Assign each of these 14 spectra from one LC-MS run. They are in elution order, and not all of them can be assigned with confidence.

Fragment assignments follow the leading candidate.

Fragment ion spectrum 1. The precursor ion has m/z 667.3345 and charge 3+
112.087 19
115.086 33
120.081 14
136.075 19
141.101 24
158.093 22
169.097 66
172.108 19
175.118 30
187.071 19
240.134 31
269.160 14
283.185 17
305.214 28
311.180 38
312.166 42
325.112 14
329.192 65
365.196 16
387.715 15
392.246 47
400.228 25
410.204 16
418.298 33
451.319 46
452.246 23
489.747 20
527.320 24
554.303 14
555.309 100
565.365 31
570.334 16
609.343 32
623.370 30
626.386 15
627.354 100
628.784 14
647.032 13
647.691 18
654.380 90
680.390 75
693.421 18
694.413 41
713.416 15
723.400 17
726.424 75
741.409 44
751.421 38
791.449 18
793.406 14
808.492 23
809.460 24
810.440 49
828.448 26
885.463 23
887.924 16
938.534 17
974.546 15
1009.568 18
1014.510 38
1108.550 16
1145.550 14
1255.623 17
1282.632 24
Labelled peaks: -
Best candidate: none found

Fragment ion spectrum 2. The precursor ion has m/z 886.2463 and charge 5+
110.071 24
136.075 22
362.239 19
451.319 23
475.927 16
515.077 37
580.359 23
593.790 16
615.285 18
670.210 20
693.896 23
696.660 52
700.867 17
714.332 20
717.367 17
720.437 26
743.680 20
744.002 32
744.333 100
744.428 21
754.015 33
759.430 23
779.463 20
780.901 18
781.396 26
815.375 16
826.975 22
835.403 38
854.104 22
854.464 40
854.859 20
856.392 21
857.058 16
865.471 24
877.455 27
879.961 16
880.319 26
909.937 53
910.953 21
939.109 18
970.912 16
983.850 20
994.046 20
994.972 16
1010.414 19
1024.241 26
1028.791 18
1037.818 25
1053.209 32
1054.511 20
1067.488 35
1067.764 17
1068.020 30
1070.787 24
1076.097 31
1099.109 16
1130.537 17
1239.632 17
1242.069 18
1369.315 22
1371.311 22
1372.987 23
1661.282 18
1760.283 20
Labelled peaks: y1 (451.32) | y2 (580.36) | y6 2+ (693.90) | b1 (362.24) | b5 (759.43) | b11 2+ (780.90) | b16 3+ (744.00) | imm. H (110.07) | imm. Y (136.08) | b16 3+ isotope (744.33) | b11 2+ isotope (781.40)
Best candidate: (tmtpro)-GVSPNYPRPC(cam)QPC(cam)HC(cam)DPIGSLNEVC(cam)VK(tmtpro)DEK(tmtpro) via the M+2 peak
Estimated probability: 0.55
Competing matches: nothing close

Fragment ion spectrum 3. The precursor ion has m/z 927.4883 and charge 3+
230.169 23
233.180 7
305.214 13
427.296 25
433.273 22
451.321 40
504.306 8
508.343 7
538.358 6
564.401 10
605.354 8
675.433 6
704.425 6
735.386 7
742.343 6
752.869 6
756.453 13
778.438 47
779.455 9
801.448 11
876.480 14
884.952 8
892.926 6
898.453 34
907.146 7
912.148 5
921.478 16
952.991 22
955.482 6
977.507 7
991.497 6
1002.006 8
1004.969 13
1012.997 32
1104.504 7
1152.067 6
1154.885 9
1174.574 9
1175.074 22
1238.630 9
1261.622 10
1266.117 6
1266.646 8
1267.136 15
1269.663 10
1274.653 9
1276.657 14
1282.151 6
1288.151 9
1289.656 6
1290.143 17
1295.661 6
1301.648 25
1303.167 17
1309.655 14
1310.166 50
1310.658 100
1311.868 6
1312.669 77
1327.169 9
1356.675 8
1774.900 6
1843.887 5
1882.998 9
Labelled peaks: y1 (451.32) | y2 (508.34) | y4 (756.45) | y9 (1269.66) | y14 2+ (952.99) | y19 2+ (1174.57) | b1 (433.27) | b2 (504.31) | b3 (605.35) | b4 (704.43) | b6 (876.48) | b15 2+ (955.48) | b16 2+ (1013.00) | y13-NH3 (1774.90) | y15-NH3 2+ (1002.01) | parent-H2O 3+ (921.48) | tag ion (305.21) | y19 2+ isotope (1175.07)
Best candidate: (tmtpro)-QATVGDINTERPGMLDFTGK(tmtpro), carrying a sodium ion in place of a proton (+21.982 Da) at an undetermined site
Estimated probability: 0.90
Competing matches: nothing close

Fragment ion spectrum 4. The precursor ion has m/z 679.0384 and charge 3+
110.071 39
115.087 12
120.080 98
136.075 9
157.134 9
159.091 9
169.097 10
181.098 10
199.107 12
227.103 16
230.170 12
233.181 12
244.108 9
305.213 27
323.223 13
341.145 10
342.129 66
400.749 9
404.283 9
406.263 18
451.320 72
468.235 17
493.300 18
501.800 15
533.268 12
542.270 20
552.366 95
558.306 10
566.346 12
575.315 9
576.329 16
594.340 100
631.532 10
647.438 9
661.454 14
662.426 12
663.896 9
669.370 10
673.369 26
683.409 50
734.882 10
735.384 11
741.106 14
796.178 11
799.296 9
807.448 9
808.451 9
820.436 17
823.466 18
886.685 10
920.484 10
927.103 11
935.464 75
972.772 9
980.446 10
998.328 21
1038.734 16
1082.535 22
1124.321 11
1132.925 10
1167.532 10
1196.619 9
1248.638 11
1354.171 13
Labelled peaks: y1 (451.32) | y2 (552.37) | y3 (683.41) | b1 (406.26) | b2 (493.30) | b3 (594.34) | b5 (820.44) | b6 (935.46) | b7 (1082.54) | b3-H2O (576.33) | a3 (566.35) | int. TP-H2O (181.10) | int. TP (199.11) | int. PE (227.10) | int. PED (342.13) | imm. F (120.08) | tag ion (305.21)
Best candidate: (tmtpro)-TSTPEDFIRMTK(tmtpro) via the M+1 peak
Estimated probability: 0.90
Competing matches: nothing close
Calculated mass: 2033.1113 Da
Matched intensity: 56%

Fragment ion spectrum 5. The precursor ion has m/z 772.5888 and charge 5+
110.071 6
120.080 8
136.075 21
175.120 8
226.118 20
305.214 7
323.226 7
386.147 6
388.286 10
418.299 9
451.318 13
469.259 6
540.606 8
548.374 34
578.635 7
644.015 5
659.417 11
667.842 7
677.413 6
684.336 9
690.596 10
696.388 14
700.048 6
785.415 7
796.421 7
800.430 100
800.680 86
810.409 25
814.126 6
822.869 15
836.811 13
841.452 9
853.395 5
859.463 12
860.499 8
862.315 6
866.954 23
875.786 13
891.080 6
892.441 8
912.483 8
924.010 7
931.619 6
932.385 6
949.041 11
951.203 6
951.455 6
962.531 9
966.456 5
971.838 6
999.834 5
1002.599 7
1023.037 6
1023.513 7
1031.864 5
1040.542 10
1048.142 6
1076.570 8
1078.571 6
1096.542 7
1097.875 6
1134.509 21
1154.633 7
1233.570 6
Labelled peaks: y1 (451.32) | y2 (548.37) | y3 (677.41) | y16 3+ (800.43) | b1 (418.30) | b3 (696.39) | b4 (859.46) | b6 (1134.51) | b7 (1233.57) | y3-H2O (659.42) | y13-NH3 2+ (1040.54) | b4-H2O (841.45) | int. PQC(cam) (386.15) | imm. F (120.08) | imm. Y (136.08) | tag ion (305.21)
Best candidate: (tmtpro)-LYDYC(cam)DVPQC(cam)AAPSFDC(cam)GK(tmtpro)PQVEPK(tmtpro) via the M+2 peak
Estimated probability: 0.90
Competing matches: nothing close
Calculated mass: 3855.9092 Da
Matched intensity: 38%

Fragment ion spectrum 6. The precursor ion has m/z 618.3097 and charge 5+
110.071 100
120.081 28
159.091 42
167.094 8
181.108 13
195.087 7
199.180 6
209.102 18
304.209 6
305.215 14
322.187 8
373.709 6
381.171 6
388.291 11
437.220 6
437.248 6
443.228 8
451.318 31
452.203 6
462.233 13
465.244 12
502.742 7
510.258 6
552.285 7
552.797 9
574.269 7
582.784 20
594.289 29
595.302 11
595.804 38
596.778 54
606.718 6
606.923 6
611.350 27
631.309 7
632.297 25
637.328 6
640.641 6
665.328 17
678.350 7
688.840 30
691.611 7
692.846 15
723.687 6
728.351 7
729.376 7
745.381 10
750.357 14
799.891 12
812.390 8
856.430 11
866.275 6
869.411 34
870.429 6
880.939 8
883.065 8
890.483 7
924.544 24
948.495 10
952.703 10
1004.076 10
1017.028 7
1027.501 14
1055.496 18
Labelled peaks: y1 (451.32) | y2 (611.35) | y6 2+ (552.29) | y7 2+ (595.80) | y8 3+ (443.23) | y9 2+ (692.85) | y9 3+ (462.23) | y10 2+ (750.36) | y11 2+ (799.89) | y12 2+ (856.43) | y14 2+ (948.50) | y15 2+ (1017.03) | y15 3+ (678.35) | b1 (465.24) | b2 (594.29) | b3 (665.33) | b4 (812.39) | b5 (869.41) | b6 (1055.50) | b7 2+ (596.78) | b8 2+ (632.30) | b9 2+ (688.84) | b10 2+ (745.38) | b13 2+ (880.94) | a1 (437.25) | a3 (637.33) | a6 (1027.50) | int. GH-CO (167.09) | int. HA-CO (181.11) | int. GH (195.09) | int. HA (209.10) | int. HAI (322.19) | int. GWHA (452.20) | imm. H (110.07) | imm. F (120.08) | imm. W (159.09) | tag ion (305.22)
Best candidate: (tmtpro)-C(cam)EAFGWHAIIVDGHSVEELC(cam)K(tmtpro), carrying a sodium ion in place of a proton (+21.982 Da) at an undetermined site
Estimated probability: 0.90
Competing matches: nothing close

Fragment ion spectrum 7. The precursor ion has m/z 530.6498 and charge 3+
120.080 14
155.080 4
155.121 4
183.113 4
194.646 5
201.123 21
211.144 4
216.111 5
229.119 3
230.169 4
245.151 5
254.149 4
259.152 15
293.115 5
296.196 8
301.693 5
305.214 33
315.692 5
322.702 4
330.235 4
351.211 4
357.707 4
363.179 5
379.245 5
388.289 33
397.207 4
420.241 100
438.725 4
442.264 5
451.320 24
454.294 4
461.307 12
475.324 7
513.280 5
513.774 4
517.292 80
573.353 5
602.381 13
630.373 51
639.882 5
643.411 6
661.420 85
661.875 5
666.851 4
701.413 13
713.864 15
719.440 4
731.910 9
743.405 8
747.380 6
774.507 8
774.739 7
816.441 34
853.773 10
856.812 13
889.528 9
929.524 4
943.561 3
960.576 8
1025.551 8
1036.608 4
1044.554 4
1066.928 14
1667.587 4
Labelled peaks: y1 (451.32) | y3 (661.42) | y4 (774.51) | y5 (889.53) | y6 (960.58) | b1 (420.24) | b2 (517.29) | b3 (630.37) | b4 (701.41) | b5 (816.44) | b6 (929.52) | y3-H2O (643.41) | y3-NH3 2+ (322.70) | y4-NH3 2+ (379.25) | a3 (602.38) | int. DL-CO (201.12) | int. PL (211.14) | int. DL (229.12) | int. PLAD (397.21) | tag ion (305.21)
Best candidate: (tmtpro)-DPLADLN(-nh3)IK(tmtpro)
Estimated probability: 0.75
Competing matches: nothing close

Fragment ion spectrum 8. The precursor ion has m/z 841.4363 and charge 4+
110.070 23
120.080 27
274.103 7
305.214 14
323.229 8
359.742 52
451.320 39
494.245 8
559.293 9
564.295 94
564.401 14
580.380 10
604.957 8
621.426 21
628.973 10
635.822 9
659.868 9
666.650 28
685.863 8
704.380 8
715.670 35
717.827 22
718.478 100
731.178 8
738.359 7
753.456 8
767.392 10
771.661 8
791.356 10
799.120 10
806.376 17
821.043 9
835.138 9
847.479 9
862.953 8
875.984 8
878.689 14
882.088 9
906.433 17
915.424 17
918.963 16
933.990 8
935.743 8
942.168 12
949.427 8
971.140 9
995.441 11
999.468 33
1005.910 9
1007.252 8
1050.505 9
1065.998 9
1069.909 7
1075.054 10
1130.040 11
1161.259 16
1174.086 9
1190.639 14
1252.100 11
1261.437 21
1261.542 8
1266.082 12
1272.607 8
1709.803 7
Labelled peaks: y1 (451.32) | y2 (564.40) | y3 (621.43) | y4 (718.48) | y4 2+ (359.74) | b3 (564.30) | b9 2+ (635.82) | b14 2+ (906.43) | b16 2+ (999.47) | b16 3+ (666.65) | b17 3+ (715.67) | b21 2+ (1266.08) | b22 3+ (882.09) | b25 3+ (971.14) | b12-H2O 2+ (767.39) | int. SDA (274.10) | imm. H (110.07) | imm. F (120.08) | tag ion (305.21)
Best candidate: (tmtpro)-GSDPSTHQRPPSEMADFLSDAIPGLK(tmtpro) via the M+1 peak
Estimated probability: 0.90
Competing matches: nothing close
Calculated mass: 3360.7269 Da
Matched intensity: 54%

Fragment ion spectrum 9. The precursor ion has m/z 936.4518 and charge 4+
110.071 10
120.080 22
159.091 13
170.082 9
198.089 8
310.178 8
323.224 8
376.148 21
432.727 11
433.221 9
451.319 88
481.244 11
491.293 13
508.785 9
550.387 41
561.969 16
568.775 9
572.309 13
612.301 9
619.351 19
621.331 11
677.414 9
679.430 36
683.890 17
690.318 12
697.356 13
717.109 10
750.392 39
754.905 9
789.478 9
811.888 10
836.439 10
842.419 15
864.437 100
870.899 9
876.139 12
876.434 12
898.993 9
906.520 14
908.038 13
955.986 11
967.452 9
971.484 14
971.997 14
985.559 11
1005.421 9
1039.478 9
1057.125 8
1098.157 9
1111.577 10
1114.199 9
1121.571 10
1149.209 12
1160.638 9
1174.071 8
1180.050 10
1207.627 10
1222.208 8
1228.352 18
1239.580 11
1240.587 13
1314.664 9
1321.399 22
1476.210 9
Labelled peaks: y1 (451.32) | y2 (550.39) | y3 (679.43) | y19 2+ (1174.07) | b1 (491.29) | b2 (619.35) | b3 (750.39) | b4 (864.44) | b7 (1239.58) | b14 2+ (971.48) | a4 (836.44) | int. PYD (376.15) | imm. F (120.08) | imm. W (159.09) | b7 isotope (1240.59)
Best candidate: (tmtpro)-WQMNPYDRGSAFAIGSDGLC(cam)C(cam)Q(deam)SREVK(tmtpro) via the M+1 peak
Estimated probability: 0.75
Competing matches: (tmtpro)-WQMNPYDRGSAFAIGSDGLC(cam)C(cam)QSREVK(tmtpro) via the M+2 peak (0.15)

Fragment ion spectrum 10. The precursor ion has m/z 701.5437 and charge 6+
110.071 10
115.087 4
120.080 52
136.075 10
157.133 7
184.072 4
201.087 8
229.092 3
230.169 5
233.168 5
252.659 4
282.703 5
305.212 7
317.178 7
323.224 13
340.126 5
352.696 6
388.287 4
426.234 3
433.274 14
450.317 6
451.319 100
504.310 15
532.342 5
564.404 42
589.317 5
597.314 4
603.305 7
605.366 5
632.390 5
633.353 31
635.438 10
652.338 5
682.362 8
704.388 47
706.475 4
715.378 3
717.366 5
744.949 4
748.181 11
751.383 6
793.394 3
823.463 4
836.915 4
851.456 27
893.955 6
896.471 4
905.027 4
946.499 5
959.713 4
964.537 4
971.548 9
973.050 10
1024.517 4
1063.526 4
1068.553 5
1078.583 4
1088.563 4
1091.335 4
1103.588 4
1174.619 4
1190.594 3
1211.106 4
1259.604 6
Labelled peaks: y1 (451.32) | b2 (504.31) | b3 (633.35) | b4 (704.39) | a3 (605.37) | imm. H (110.07) | tag ion (305.21)
Best candidate: (tmtpro)-AQEADAGPAPWAASSAAAC(cam)ELVLTTMHRSLIGVDK(tmtpro) via the M+1 peak
Estimated probability: 0.55
Competing matches: nothing close

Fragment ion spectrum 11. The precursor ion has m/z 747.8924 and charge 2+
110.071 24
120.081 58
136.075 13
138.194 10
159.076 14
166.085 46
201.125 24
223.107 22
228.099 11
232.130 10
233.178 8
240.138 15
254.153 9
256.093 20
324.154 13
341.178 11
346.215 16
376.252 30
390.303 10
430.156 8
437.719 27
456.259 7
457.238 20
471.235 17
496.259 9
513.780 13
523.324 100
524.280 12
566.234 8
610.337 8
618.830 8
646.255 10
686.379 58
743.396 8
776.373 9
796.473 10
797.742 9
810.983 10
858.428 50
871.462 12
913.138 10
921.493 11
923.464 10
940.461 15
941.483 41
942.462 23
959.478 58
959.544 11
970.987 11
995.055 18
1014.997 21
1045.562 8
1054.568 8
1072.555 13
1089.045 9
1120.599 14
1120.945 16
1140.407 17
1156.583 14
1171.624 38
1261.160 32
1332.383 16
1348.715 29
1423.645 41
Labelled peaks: y1 (166.09) | y2 (223.11) | y3 (324.15) | b1 (376.25) | b2 (523.32) | b3 (686.38) | b4 (743.40) | b5 (858.43) | b6 (959.48) | b7 (1072.56) | b8 (1171.62) | int. TG (159.08) | imm. F (120.08) | imm. Y (136.08)
Best candidate: (tmtpro)-AFYGDTLVTGF
Estimated probability: 0.99
Competing matches: nothing close
Calculated mass: 1493.7727 Da
Matched intensity: 41%

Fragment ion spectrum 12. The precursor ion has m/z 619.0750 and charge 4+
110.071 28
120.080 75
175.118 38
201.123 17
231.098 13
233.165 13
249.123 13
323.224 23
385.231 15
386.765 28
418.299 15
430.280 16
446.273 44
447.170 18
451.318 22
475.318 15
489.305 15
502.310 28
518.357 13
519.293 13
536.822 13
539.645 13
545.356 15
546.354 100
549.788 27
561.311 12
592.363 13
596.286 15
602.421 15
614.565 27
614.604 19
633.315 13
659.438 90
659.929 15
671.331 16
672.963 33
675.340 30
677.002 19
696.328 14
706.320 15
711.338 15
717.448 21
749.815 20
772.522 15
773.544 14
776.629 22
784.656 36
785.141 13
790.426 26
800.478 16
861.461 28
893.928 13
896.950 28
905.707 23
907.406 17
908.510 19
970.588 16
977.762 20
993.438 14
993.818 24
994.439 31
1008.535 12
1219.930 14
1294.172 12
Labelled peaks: y1 (175.12) | y4 (446.27) | y6 (675.34) | y9 (993.44) | b2 (475.32) | b3 (546.35) | b4 (659.44) | b5 (772.52) | b7-H2O (970.59) | a3 (518.36) | int. SETE (447.17) | imm. F (120.08) | y9 isotope (994.44)
Best candidate: (tmtpro)-GLAILSETEFLSC(cam)ANDASIR via the M+2 peak
Estimated probability: 0.90
Competing matches: nothing close
Calculated mass: 2470.2698 Da
Matched intensity: 34%

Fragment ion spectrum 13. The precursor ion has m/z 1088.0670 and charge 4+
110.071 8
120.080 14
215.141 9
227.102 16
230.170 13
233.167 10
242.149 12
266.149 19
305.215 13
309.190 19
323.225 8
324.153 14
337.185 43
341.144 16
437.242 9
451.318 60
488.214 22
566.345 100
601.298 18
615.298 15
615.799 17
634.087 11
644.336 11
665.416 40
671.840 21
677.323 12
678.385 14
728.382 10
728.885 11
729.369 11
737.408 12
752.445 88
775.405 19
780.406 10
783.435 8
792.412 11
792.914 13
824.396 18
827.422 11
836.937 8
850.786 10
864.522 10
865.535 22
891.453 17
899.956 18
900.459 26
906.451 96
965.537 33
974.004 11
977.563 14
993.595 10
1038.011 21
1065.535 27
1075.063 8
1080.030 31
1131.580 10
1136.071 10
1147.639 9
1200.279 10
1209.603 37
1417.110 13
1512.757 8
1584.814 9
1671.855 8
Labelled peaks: y1 (451.32) | y2 (566.35) | y3 (665.42) | y4 (752.45) | y5 (865.54) | y6 (993.60) | y15 2+ (965.54) | b4 (775.41) | b5 (906.45) | b8 2+ (615.30) | b9 2+ (671.84) | b10 2+ (728.38) | b11 2+ (792.41) | b13 2+ (899.96) | b15 2+ (1038.01) | b18 2+ (1209.60) | b12-NH3 2+ (827.42) | b16-NH3 2+ (1080.03) | b17-H2O 2+ (1136.07) | int. TL (215.14) | int. PE (227.10) | int. LQ (242.15) | int. PPA (266.15) | int. PPE (324.15) | int. PPAA (337.19) | int. PEN (341.14) | int. PENF (488.21) | int. PENFI (601.30) | int. PPELLQ (678.39) | imm. H (110.07) | imm. F (120.08) | tag ion (305.22) | b8 2+ isotope (615.80) | b10 2+ isotope (728.89) | b11 2+ isotope (792.91) | b13 2+ isotope (900.46)
Best candidate: (tmtpro)-EGHFMPPELLQSQFETLEPPAAPENFIQISVDK(tmtpro) via the M+2 peak
Estimated probability: 0.90
Competing matches: nothing close
Calculated mass: 4346.2430 Da
Matched intensity: 74%

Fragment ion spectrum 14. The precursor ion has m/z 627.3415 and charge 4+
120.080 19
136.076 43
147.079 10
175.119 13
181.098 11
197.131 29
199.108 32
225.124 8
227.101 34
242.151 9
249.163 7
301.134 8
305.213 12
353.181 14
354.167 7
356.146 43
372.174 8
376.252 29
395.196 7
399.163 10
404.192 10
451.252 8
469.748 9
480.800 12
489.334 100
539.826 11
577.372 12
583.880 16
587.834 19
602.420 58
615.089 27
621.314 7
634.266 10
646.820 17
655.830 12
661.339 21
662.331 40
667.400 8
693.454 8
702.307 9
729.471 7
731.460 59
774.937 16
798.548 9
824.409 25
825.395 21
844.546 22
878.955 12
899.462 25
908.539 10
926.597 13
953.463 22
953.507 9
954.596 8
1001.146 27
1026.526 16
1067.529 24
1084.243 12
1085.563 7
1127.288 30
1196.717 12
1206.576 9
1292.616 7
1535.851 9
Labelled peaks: y1 (175.12) | y5 (661.34) | y6 (824.41) | y10 (1292.62) | y10 2+ (646.82) | b1 (376.25) | b2 (489.33) | b3 (602.42) | b4 (731.46) | b5 (844.55) | y6-NH3 2+ (404.19) | b6-H2O (954.60) | b8-H2O (1196.72) | int. EEL-H2O (354.17) | int. EPE (356.15) | int. EEL (372.17) | imm. F (120.08) | imm. Y (136.08) | tag ion (305.21)
Best candidate: (tmtpro)-ALLELQLEPEELYQT(-h2o)FQR
Estimated probability: 0.70
Competing matches: nothing close

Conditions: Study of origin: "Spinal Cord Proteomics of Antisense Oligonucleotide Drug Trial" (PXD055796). The specimen is from Homo sapiens. Post-mortem spinal cord tissue from C9orf72 ALS patients treated with the antisense oligonucleotide BIIB078, untreated C9orf72 ALS cases and controls was profiled by global proteomics to assess target engagement and proteome changes. Samples were TMT-multiplexed in two batches, each fractionated offline by high-pH reversed-phase chromatography. Conditions of this sample: run type: fraction series; material: spinal cord tissue; extract: high-pH reversed-phase peptide fraction; fraction: 86. Digested with trypsin. MS/MS on Orbitrap Astral, fragmentation by HCD.